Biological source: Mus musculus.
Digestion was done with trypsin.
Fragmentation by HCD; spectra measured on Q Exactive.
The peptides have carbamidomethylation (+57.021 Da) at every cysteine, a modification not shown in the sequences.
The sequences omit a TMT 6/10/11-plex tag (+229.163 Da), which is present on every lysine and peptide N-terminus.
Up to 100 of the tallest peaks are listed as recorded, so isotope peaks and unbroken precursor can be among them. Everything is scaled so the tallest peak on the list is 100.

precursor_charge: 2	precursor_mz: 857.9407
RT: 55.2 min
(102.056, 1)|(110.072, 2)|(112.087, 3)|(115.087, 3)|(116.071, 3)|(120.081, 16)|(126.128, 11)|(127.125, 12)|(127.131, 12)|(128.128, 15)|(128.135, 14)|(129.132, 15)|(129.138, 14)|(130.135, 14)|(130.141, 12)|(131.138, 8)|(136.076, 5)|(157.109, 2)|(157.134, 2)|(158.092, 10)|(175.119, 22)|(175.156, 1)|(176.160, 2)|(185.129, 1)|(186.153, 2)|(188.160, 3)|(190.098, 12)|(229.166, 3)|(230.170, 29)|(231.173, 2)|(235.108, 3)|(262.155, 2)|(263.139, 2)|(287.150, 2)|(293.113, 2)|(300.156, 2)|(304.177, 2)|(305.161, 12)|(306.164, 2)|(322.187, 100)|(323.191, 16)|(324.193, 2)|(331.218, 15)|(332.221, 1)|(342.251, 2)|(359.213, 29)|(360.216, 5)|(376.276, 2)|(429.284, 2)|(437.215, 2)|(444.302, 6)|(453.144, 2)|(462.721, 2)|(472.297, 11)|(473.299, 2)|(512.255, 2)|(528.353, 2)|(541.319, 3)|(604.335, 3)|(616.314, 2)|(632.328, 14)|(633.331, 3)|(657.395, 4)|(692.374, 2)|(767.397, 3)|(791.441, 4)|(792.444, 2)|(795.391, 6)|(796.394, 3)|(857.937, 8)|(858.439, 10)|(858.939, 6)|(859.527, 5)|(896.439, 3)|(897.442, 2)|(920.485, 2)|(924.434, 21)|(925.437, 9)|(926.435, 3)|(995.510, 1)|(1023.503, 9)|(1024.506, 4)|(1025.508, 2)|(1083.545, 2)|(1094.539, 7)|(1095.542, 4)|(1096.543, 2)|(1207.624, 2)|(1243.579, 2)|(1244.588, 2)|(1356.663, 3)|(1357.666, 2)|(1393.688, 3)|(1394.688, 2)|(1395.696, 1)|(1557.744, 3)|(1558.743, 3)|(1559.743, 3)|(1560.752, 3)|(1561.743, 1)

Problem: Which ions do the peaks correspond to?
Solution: y1 +R at 175.119, y2 +F at 322.187, y3 +D at 437.215, y6 +ALA at 692.374, y7 +V at 791.441, y8 +E at 920.485, y9 +Y at 1083.545, y10 +C at 1243.579, y11 +I at 1356.663, b1 +E at 359.213, b2 +I at 472.297, b3 +C at 632.328, b4 +Y at 795.391, b5 +E at 924.434, b6 +V at 1023.503, b7 +A at 1094.539, b8 +L at 1207.624, b10 +AD at 1393.688, y1-H2O at 157.109, y1-NH3 at 158.092, y2-H2O at 304.177, y2-NH3 at 305.161, a1 at 331.218, a2 at 444.302, a3 at 604.335, a4 at 767.397, a5 at 896.439, a6 at 995.510, parent++ at 857.937, internal-AL-CO at 157.134, internal-AL at 185.129, internal-YE at 293.113, internal-EVA at 300.156, internal-CYE at 453.144, imm E at 102.056, imm R-NH3 at 112.087, imm F at 120.081, imm Y at 136.076, tag ion at 230.170, reporter at 126.128, reporter at 127.125, reporter at 127.131, reporter at 128.128, reporter at 128.135, reporter at 129.132, reporter at 129.138, reporter at 130.135, reporter at 130.141, reporter at 131.138, tag ion 13C at 231.173, y2-NH3 13C at 306.164, y2 13C at 323.191, y2 13C2 at 324.193, a1 13C at 332.221, b1 13C at 360.216, b2 13C at 473.299, b3 13C at 633.331, y7 13C at 792.444, b4 13C at 796.394, parent++ 13C at 858.439, parent++ 13C2 at 858.939, a5 13C at 897.442, b5 13C at 925.437, b5 13C2 at 926.435, b6 13C at 1024.506, b6 13C2 at 1025.508, b7 13C at 1095.542, b7 13C2 at 1096.543, y10 13C at 1244.588, y11 13C at 1357.666, b10 13C at 1394.688, b10 13C2 at 1395.696

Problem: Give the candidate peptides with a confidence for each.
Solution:
1. EICYEVALADFR - secure

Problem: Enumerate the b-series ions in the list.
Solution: b1, b2, b3, b4, b5, b6, b7, b8 and b10.